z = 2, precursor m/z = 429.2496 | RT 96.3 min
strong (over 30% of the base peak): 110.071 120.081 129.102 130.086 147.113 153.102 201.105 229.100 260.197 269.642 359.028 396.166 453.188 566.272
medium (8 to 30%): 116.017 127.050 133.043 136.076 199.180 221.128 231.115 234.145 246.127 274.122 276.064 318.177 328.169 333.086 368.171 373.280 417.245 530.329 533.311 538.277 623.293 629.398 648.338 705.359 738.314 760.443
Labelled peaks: 147.113 (y1 +K), 318.177 (y3 +GN), 417.245 (y4 +V), 530.329 (y5 +L), 629.398 (y6 +V), 760.443 (y7 +M), 229.100 (b2 +PM), 328.169 (b3 +V), 129.102 (y1-18), 130.086 (y1-17), 201.105 (a2)
Candidate peptides:
1. PMVLVGNK: 99%
PTMs: none
Formula: C38H68N10O10S
Monoisotopic mass: 856.4841 Da
Mass error: +0.7 ppm
Backbone bonds with an ion: 6 of 7
Observed mass: 856.485 Da

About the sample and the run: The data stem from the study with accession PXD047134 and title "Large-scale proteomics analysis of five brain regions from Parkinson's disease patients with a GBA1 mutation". Sample species: Homo sapiens. Recorded for this sample: material: brain tissue; clinical group: idiopathic Parkinson's disease. Cleavage enzyme: trypsin. Fragmentation: HCD; instrument: Q Exactive HF.